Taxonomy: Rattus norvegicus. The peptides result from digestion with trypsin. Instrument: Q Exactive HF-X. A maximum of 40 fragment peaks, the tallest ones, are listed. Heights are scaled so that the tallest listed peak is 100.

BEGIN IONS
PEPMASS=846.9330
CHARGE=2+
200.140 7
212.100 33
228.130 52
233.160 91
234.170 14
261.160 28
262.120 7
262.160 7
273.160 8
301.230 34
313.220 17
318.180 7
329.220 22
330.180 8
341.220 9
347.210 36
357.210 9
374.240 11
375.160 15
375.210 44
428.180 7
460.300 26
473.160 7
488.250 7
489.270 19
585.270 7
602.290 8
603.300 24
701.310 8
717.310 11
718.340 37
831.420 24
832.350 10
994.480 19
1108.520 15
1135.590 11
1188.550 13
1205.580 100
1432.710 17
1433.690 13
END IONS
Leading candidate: FIGGLPNYLNDDQVK
Conf.: 99%
Modifications: none | Explained intensity: 52% | Protein match: Splicing factor U2AF subunit (U2af2, F2Z3T9) | Position in protein: 262-276 | Species: Rattus norvegicus | Peptide ends: one end was not made by the enzyme
Peak labels: {"b2": 261.16, "b3": 318.18, "internal-IGGL": 341.22, "a4": 347.21, "y3-NH3": 357.21, "y3": 374.24, "b4": 375.21, "internal-NDDQ": 473.16, "internal-LPNY": 488.25, "y4": 489.27, "internal-PNYLN": 602.29, "y10²⁺": 603.30, "y6-NH3": 701.31, "y6": 718.34, "y7": 831.42, "y8": 994.48, "y9": 1108.52, "y10-NH3": 1188.55, "y10": 1205.58, "y13": 1432.71}